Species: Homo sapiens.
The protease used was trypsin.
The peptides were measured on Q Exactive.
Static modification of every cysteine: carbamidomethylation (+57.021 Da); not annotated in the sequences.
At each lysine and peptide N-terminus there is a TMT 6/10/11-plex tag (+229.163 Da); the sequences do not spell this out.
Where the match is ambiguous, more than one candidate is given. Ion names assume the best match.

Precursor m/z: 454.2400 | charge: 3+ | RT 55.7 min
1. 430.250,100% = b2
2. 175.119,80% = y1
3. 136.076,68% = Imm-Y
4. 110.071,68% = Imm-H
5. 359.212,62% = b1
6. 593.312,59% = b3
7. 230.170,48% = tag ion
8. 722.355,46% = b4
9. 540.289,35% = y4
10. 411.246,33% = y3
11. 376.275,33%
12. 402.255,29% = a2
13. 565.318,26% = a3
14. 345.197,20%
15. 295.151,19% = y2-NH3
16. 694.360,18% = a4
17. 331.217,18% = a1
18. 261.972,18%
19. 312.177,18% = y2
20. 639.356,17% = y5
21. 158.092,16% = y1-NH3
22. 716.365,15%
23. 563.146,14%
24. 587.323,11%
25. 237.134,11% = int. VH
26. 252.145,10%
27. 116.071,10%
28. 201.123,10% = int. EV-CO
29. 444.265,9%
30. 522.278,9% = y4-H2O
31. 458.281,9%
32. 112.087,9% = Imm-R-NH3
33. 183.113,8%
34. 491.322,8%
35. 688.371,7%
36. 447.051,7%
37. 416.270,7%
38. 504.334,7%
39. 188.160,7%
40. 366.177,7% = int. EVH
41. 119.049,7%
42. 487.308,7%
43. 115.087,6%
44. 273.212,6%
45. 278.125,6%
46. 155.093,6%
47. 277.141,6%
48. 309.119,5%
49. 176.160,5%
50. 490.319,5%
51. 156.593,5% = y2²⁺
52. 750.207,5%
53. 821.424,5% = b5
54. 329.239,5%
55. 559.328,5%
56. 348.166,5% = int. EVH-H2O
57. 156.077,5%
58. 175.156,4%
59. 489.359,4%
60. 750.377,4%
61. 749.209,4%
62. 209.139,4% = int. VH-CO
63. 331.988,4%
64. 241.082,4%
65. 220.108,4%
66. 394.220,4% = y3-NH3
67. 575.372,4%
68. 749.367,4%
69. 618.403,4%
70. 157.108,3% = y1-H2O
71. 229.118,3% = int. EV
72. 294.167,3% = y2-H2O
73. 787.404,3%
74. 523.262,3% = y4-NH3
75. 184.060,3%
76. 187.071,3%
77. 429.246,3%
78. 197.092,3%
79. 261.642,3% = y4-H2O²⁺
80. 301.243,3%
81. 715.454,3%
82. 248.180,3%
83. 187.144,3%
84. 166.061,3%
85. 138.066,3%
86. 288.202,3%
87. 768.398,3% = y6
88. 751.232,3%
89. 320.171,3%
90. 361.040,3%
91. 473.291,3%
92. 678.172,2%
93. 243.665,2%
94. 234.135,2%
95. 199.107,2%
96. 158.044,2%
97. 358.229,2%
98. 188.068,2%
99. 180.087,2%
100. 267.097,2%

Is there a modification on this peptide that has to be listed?
No reportable modification.

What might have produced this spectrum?
EAYEVEVHR [99%]
Looks chimeric with: VEEEAAQK, 3+, precursor 454.59. Ions: y1 376.28, b2 458.28, y2 504.33, y3 575.37, b3 587.32, b4 716.37, b5 787.40